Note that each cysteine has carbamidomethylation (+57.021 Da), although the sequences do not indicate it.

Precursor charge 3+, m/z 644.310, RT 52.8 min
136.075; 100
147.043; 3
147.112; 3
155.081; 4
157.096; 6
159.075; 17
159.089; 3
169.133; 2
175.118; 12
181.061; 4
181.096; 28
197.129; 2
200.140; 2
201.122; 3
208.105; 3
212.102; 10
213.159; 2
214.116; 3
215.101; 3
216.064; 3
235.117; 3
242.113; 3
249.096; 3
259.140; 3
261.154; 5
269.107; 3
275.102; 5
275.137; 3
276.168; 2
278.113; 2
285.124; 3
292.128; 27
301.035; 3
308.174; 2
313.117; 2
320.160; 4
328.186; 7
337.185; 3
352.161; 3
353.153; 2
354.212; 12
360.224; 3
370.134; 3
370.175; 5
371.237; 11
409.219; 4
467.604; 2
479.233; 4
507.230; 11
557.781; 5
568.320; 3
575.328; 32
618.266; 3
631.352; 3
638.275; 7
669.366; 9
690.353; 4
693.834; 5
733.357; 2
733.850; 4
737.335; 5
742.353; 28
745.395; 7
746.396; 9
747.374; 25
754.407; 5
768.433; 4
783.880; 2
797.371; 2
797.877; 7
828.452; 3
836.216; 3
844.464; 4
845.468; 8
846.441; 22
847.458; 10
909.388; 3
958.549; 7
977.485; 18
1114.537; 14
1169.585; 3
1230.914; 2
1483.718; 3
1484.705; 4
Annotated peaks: Imm-Y (136.075), y5 (575.328), y14(2+) (742.353), YQ internal (292.128), y7 (747.374), y8 (846.441), y9 (977.485), y10 (1114.537), y1 (175.118), y3-NH3 (354.212), y3 (371.237), PGSQH internal (507.230), y15-NH3(2+) (797.877), b2 (157.096), y10(2+) (557.781), y13(2+) (693.834), PG internal (155.081), y6 (690.353), b3 (320.160), y14-NH3(2+) (733.850), PGS internal (242.113), y14 (1483.718), HM internal (269.107), y15-H2O(2+) (797.371), y14-H2O(2+) (733.357), PV-CO internal (169.133), SQH internal (353.153), PV internal (197.129)
Peptide: GVYQPGSQHMVGDGFPVR
Probability: 99%
Also possible: n/a
Modifications: none; Chemical formula: C85H127N25O25S; Theoretical neutral mass: 1929.9156 Da; Intensity explained: 59%; Bonds covered: 12 of 17; Source protein: Putative Quercetin 2,3-dioxygenase (NITMOv2_0011, A0A0K2G6A6); Residues: 13-30
Probable co-eluting peptide: VDILVNNAGITR/2 at m/z 642.86, with b2 (215.101), b3 (328.186), y6 (631.352), y7 (745.395), y8 (844.464)

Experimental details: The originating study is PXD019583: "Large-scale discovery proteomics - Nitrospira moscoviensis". The sample material stems from Nitrospira moscoviensis. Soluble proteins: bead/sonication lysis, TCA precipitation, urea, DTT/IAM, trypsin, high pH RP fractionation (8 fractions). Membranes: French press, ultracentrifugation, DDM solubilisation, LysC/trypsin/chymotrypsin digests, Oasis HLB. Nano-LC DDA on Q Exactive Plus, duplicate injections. Proteins were cut into peptides with trypsin.